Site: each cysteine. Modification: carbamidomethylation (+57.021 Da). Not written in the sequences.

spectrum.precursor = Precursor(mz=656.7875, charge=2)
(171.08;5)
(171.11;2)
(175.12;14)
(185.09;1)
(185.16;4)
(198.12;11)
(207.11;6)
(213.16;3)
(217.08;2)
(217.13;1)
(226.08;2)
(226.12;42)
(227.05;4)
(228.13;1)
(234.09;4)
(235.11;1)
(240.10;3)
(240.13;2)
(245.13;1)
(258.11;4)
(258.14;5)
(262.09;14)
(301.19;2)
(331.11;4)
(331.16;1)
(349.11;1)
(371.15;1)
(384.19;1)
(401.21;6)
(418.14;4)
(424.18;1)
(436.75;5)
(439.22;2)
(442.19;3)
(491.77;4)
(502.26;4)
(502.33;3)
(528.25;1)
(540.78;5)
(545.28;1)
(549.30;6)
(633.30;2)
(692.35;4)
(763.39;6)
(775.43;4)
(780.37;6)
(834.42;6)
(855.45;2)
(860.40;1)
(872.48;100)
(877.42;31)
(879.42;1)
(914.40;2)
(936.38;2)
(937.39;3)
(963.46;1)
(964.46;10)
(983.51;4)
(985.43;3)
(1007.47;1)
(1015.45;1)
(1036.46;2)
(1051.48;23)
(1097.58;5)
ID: TCSSPFMTPER
Certainty: 0.99
Modified residues: only the fixed ones | Calculated monoisotopic mass: 1311.5588 Da | Precursor error: +1.3 ppm | Matched intensity: 31% | Backbone bonds with an ion: 8 of 10 | Precursor neutral mass: 1311.560 Da | Order not shown by the fragments: T1-C2, P9-E10
What each peak is:
(171.08;5) n/a
(171.11;2) n/a
(175.12;14) y1
(185.09;1) n/a
(185.16;4) n/a
(198.12;11) n/a
(207.11;6) n/a
(213.16;3) n/a
(217.08;2) n/a
(217.13;1) n/a
(226.08;2) n/a
(226.12;42) n/a
(227.05;4) n/a
(228.13;1) n/a
(234.09;4) a2
(235.11;1) n/a
(240.10;3) n/a
(240.13;2) n/a
(245.13;1) n/a
(258.11;4) n/a
(258.14;5) n/a
(262.09;14) b2
(301.19;2) n/a
(331.11;4) b3-H2O
(331.16;1) n/a
(349.11;1) b3
(371.15;1) n/a
(384.19;1) y3-NH3
(401.21;6) y3
(418.14;4) b4-H2O
(424.18;1) n/a
(436.75;5) n/a
(439.22;2) y7^2
(442.19;3) n/a
(491.77;4) n/a
(502.26;4) y4
(502.33;3) n/a
(528.25;1) n/a
(540.78;5) n/a
(545.28;1) n/a
(549.30;6) n/a
(633.30;2) y5
(692.35;4) n/a
(763.39;6) n/a
(775.43;4) n/a
(780.37;6) y6
(834.42;6) n/a
(855.45;2) n/a
(860.40;1) y7-NH3
(872.48;100) n/a
(877.42;31) y7
(879.42;1) n/a
(914.40;2) n/a
(936.38;2) n/a
(937.39;3) n/a
(963.46;1) n/a
(964.46;10) y8
(983.51;4) n/a
(985.43;3) n/a
(1007.47;1) n/a
(1015.45;1) n/a
(1036.46;2) n/a
(1051.48;23) y9
(1097.58;5) n/a

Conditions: Organisms in this study: Alteromonas macleodii and Ruegeria pomeroyi DSS-3. Experimental condition: strain: DSS-3; material: cells; medium: acetate. Cleavage enzyme: trypsin. The peptides were measured on Orbitrap Fusion.